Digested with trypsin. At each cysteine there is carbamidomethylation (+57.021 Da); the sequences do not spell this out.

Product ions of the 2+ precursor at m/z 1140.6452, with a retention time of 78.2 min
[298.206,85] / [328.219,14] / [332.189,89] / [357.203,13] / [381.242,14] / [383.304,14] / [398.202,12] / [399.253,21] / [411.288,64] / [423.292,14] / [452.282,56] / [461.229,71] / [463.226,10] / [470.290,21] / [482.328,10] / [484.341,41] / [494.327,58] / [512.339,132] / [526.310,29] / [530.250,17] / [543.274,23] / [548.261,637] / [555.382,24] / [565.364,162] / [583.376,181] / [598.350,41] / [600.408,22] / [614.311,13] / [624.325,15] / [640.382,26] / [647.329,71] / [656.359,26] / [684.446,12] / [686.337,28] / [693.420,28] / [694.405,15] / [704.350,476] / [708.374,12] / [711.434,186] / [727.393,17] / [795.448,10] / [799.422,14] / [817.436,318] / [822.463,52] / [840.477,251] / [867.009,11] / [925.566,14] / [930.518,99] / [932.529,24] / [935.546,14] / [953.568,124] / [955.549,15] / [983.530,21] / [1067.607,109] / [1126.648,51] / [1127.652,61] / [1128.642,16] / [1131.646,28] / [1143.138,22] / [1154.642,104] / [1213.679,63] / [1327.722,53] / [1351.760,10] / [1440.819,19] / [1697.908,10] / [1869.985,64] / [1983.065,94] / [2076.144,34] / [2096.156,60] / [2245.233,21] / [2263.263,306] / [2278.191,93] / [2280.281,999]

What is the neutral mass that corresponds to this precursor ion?
2279.276 Da, obtained as 2 × (m/z − 1.00728).

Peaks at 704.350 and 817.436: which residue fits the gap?
The gap amounts to 113.086; the matching residue is leucine or isoleucine (L/I) at residue mass 113.084.

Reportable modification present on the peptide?
No modification to report.

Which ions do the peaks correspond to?
298.206 b3 | 328.219 int. LLT | 332.189 y4 | 398.202 int. NSPV | 411.288 b4 | 423.292 int. PVIL | 461.229 y5 | 494.327 b5-H2O | 512.339 b5 | 530.250 y6-H2O | 548.261 y6 | 555.382 a6 | 565.364 b6-H2O | 583.376 b6 | 647.329 y7 | 686.337 y8-H2O | 693.420 b7-H2O | 694.405 b7-NH3 | 704.350 y8 | 711.434 b7 | 799.422 y9-H2O | 817.436 y9 | 822.463 b8-H2O | 840.477 b8 | 925.566 a9 | 930.518 y10 | 935.546 b9-H2O | 953.568 b9 | 983.530 y20-NH3^2 | 1067.607 b10 | 1126.648 y12 | 1127.652 y12 13C | 1131.646 prec-H2O^2 | 1154.642 b11 | 1213.679 y13 | 1327.722 y14 | 1440.819 y15 | 1697.908 y17 | 1869.985 y19 | 1983.065 y20 | 2096.156 y21 | 2280.281 prec

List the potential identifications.
AILLTAQELNSPVILGVSEGAGK (confident, 99%)

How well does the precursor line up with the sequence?
The error is +1.0 ppm, given a calculated m/z of 1140.6441.

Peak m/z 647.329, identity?
The m/z 647.329 peak is y7, meaning the last 7 residues (VSEGAGK), charge 1+.

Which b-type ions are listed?
b3, b4, b5, b6, b7, b8, b9, b10 and b11.